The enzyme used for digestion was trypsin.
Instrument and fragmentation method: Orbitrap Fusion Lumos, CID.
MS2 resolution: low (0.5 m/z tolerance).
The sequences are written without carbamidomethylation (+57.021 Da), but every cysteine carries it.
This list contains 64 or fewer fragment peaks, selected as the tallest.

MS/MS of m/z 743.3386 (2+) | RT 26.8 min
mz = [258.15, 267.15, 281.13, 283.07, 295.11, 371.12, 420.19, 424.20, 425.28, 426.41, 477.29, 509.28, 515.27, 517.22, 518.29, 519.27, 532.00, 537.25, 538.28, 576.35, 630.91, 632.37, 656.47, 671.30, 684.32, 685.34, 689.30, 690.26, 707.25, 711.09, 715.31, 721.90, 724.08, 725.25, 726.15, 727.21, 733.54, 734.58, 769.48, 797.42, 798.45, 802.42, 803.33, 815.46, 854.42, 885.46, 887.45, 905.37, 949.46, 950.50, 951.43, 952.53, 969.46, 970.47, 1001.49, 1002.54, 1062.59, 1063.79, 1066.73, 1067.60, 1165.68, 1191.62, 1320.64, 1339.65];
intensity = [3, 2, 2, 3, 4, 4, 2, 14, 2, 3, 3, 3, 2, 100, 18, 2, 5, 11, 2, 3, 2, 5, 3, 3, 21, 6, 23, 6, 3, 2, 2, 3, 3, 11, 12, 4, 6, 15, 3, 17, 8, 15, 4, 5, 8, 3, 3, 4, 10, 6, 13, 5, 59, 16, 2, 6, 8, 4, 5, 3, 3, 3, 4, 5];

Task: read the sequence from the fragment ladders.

The 2+ precursor ion, m/z 743.3386, has neutral mass 1484.663 Da.

Take water plus a proton (19.018) as the start and read the y series from the C-terminus:
y ion 420.19: +401.17 = a gap of unknown composition
y ion 517.22: +97.03 = P
y ion 632.37: +115.15 = D
y ion 689.30: +56.93 = G
y ion 802.42: +113.12 = L/I
y ion 949.46: +147.04 = possibly F, or M(+15.99)
y ion 1062.59: +113.13 = L/I
y ion 1191.62: +129.03 = E
y ion 1320.64: +129.02 = E
What is left from the last y ion to MH+: 165.03 = a gap of unknown composition

b series read N-terminus first; origin at a proton (1.007):
b2 295.11: +294.10 = tentatively F + F, or F + M(+15.99), or M + Y, or M(+15.99) + M(+15.99), order unknown
b3 424.20: +129.09 = E
b4 537.25: +113.05 = L/I
b5 684.32: +147.07 = possibly F, or M(+15.99)
b6 797.42: +113.10 = L/I
b7 854.42: +57.00 = G
b8 969.46: +115.04 = D
b ion 1339.65: +370.19 = a gap of unknown composition
The last b ion falls 128.01 short of MH+ minus water, which corresponds to K/Q

From b 1339.65, y 420.19 and the neutral mass: 273.16 = tentatively C(+57.02) + L/I, or S + W, order unknown

Reading, N- to C-terminus: <165.03>EEL<147.07>LGDP<273.16>(K/Q) (unresolved stretches are given as masses). L = Leu or Ile.

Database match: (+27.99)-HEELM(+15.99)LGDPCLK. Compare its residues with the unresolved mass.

Gap 165.03 -> (+27.99)-H (165.054)
Gap 147.07 -> M(+15.99) (147.035)
Gap 273.16 -> C(+57.02)L (273.115)
Calculated mass 1484.664 Da; observed 1484.663 Da.

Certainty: 0.85
Annotated peaks: 517.22 = y4, 969.46 = b8, 689.30 = y6, 684.32 = b5, 518.29 = y4 M+1, 797.42 = b6, 970.47 = b8 M+1, 802.42 = y7, 734.58 = prec-H2O(2+), 424.20 = b3, 951.43 = b8-H2O, 537.25 = b4, 949.46 = y8, 1062.59 = y9, 798.45 = b6 M+1, 854.42 = b7, 950.50 = y8 M+1, 690.26 = y6 M+1, 685.34 = b5 M+1, 1339.65 = b11, 532.00 = y9(2+), 632.37 = y5, 952.53 = b8-H2O M+1, 295.11 = b2, 1320.64 = y11, 803.33 = y7 M+1, 1191.62 = y10, 509.28 = a4, 671.30 = y6-H2O, 425.28 = b3 M+1, 267.15 = a2, 538.28 = b4 M+1, 420.19 = y3